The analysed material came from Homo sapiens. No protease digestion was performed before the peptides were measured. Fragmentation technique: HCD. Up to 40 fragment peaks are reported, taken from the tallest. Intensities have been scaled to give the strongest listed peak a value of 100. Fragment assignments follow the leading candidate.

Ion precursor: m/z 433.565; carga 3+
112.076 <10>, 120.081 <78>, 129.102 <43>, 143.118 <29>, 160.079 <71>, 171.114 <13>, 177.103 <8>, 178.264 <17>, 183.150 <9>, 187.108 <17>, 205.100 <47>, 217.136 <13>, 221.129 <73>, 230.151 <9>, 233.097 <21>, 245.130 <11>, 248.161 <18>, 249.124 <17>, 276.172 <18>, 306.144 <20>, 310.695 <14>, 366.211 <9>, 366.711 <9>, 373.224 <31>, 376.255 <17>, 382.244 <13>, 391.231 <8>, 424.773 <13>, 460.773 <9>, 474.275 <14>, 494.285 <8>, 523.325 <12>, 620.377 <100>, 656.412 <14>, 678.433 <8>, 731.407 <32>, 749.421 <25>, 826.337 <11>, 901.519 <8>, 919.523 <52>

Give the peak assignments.
248.161 y2 +TK
376.255 y3 +K
523.325 y4 +F
620.377 y5 +P
310.695 y5^2
749.421 y6 +E
919.523 y8 +GI
233.097 b2 +MT
129.102 y1-H2O
230.151 y2-H2O
731.407 y6-H2O
366.211 y6-H2O^2
901.519 y8-H2O
205.100 a2
143.118 int. GI-CO
171.114 int. GI
217.136 int. PF-CO
221.129 int. TF-CO
245.130 int. PF
249.124 int. TF
276.172 int. FK
306.144 int. TFG
373.224 int. PFK
474.275 int. PFKT
120.081 imm(F)

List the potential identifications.
MTFGIEPFKTK
Conf.: 0.99

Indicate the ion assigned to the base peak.
m/z 620.377 is y5: the last 5 residues (PFKTK), charge 1+.

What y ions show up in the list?
y2, y3, y4, y5, y6 and y8.